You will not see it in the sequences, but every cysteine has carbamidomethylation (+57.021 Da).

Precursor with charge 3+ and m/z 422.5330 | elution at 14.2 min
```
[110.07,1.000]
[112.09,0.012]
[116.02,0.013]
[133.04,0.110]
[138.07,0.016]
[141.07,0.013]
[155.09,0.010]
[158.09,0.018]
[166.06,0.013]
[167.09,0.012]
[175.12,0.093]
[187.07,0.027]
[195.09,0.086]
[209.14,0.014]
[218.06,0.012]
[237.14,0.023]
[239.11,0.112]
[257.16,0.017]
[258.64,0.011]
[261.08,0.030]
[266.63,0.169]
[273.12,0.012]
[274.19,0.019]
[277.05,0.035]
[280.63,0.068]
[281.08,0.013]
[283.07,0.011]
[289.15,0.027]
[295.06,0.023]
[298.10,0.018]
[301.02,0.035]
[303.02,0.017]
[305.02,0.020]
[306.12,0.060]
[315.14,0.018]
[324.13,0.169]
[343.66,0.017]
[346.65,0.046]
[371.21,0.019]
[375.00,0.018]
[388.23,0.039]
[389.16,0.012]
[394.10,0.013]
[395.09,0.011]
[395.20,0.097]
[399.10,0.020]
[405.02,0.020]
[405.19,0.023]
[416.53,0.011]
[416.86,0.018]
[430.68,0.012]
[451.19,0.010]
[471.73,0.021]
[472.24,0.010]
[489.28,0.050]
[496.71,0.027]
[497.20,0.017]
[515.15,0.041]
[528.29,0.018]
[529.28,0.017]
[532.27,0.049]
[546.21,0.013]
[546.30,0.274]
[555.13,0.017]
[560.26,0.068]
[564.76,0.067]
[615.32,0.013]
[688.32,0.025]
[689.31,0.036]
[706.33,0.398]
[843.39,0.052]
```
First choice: HGEVHCGTNVR
ID confidence: high, 99%
Modified residues: only the fixed ones | Calculated monoisotopic mass: 1264.5731 Da | Precursor error: +3.2 ppm | Backbone bonds with an ion: 10 of 10 | Species: Homo sapiens
Peak annotations:
| m/z | ion |
|---|---|
| 175.12 | y(1) +R |
| 274.19 | y(2) +V |
| 388.23 | y(3) +N |
| 489.28 | y(4) +T |
| 546.30 | y(5) +G |
| 706.33 | y(6) +C |
| 843.39 | y(7) +H |
| 471.73 | y(8)^2 +V |
| 564.76 | y(10)^2 +GE |
| 195.09 | b(2) +HG |
| 324.13 | b(3) +E |
| 560.26 | b(5) +VH |
| 280.63 | b(5)^2 |
| 389.16 | b(7)^2 +CG |
| 496.71 | b(9)^2 +TN |
| 158.09 | y(1)-NH3 |
| 257.16 | y(2)-NH3 |
| 371.21 | y(3)-NH3 |
| 528.29 | y(5)-H2O |
| 688.32 | y(6)-H2O |
| 689.31 | y(6)-NH3 |
| 306.12 | b(3)-H2O |
| 405.19 | b(4)-H2O |
| 430.68 | b(8)-H2O^2 |
| 167.09 | a(2) |
| 416.53 | precursor-H2O^3 |
| 416.86 | precursor-NH3^3 |
| 187.07 | int GE |
| 209.14 | int VH-CO |
| 218.06 | int CG |
| 237.14 | int VH |
| 273.12 | int GTN |
| 298.10 | int HC |
| 110.07 | immonium H |
| 112.09 | immonium R-NH3 |
| 133.04 | immonium C(cam) |

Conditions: Proteolysis was carried out with trypsin. The spectra come from Q Exactive, and fragmentation was by HCD.